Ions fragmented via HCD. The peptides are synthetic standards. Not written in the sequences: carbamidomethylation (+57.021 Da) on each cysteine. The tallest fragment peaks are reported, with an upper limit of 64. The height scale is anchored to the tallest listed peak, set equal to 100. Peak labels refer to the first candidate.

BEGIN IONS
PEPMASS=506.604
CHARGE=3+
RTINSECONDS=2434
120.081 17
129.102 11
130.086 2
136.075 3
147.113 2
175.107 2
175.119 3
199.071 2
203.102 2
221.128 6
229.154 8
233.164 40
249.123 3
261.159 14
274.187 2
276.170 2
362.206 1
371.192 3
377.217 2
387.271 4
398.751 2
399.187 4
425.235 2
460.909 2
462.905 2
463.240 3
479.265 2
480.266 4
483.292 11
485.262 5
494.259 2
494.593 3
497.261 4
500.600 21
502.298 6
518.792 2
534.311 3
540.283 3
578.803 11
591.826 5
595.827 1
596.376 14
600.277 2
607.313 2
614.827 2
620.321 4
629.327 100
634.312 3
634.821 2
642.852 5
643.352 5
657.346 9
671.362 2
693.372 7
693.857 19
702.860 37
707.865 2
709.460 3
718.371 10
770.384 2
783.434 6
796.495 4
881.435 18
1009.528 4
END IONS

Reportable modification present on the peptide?
None.

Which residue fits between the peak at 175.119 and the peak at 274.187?
The gap amounts to 99.068; the matching residue is valine (V) at residue mass 99.068.

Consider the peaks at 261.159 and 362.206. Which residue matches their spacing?
Peak-to-peak difference 101.047; matches threonine (T), residue mass 101.048.

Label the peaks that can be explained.
175.119 → y1+ +R
274.187 → y2+ +V
387.271 → y3+ +I
502.298 → y4+ +D
718.371 → y6+ +SE
881.435 → y7+ +Y
1009.528 → y8+ +K
578.803 → y9++ +F
629.327 → y10++ +T
702.860 → y11++ +F
261.159 → b2+ +LF
362.206 → b3+ +T
620.321 → y10-H2O++
693.857 → y11-H2O++
233.164 → a2+
500.600 → precursor-H2O+++
221.128 → int FT-CO
249.123 → int FT
276.170 → int FK
377.217 → int TFK
540.283 → int TFKY
120.081 → imm F
136.075 → imm Y

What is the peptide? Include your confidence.
LFTFKYSEDIVR
Reliability: secure